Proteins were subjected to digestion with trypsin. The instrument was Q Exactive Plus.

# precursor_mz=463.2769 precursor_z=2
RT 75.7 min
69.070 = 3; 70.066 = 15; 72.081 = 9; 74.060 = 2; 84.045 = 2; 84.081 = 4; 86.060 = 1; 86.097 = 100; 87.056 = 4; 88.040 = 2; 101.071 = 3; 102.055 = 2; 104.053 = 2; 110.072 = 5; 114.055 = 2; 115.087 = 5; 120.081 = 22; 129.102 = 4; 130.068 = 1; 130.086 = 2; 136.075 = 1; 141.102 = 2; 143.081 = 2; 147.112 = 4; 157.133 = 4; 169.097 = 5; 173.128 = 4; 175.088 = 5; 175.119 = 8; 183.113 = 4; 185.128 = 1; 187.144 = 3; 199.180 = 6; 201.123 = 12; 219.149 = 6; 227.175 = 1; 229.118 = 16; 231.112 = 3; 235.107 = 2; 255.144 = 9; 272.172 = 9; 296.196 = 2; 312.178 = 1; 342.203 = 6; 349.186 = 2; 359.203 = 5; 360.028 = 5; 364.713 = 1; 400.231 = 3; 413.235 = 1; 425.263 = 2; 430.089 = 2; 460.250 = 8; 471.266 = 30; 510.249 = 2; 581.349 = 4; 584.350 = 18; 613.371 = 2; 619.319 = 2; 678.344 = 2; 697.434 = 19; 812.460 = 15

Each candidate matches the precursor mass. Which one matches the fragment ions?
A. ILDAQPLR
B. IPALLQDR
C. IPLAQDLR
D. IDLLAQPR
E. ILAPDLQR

Pick D, IDLLAQPR.

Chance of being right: 0.99
Fragment matches: imm(P) = 70.066, imm(Q-NH3) = 84.045, imm(L/I) = 86.097, imm(D) = 88.040, imm(Q) = 101.071, LA-CO internal = 157.133, y1+ = 175.119, LA internal = 185.128, LL-CO internal = 199.180, a2+ = 201.123, LL internal = 227.175, b2+ = 229.118, y2-NH3+ = 255.144, y2+ = 272.172, b3+ = 342.203, y3+ = 400.231, DLLA internal = 413.235, y4+ = 471.266, y5+ = 584.350, y6+ = 697.434, y7+ = 812.460